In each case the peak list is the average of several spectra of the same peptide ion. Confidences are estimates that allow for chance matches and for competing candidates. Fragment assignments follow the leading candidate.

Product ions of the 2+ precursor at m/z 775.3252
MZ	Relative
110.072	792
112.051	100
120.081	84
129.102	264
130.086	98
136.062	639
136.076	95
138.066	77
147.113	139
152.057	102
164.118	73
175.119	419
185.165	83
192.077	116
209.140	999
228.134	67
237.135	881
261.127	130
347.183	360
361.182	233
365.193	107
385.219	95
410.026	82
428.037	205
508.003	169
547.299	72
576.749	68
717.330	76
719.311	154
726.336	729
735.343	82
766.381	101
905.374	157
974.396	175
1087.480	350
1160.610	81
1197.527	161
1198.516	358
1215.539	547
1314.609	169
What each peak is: 175.119: y1, 361.182: y3, 719.311: y6, 905.374: y8, 237.135: b2, 365.193: b3, 974.396: y9-H3PO4, 1087.480: y10-H3PO4, 1215.539: y11-H3PO4, 1314.609: y12-H3PO4, 347.183: b3-H2O, 547.299: b5-H3PO4, 209.140: a2, 726.336: precursor-H3PO4(2+), 228.134: int. VQ, 110.072: imm(H)
Plausible peptides:
1. HVQLS[+79.9663]GEGWDADR (very high, 99%)
Modified residues: phosphorylation on S5; Source protein: Peptidase B (pepB, P37095); Location: 58-70; Protein's organism: Escherichia coli; Order not shown by the fragments: H1-V2, L4-S5, G6-E7, G8-D10, A11-D12

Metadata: Taxonomy: Escherichia coli. The method of fragmentation was HCD.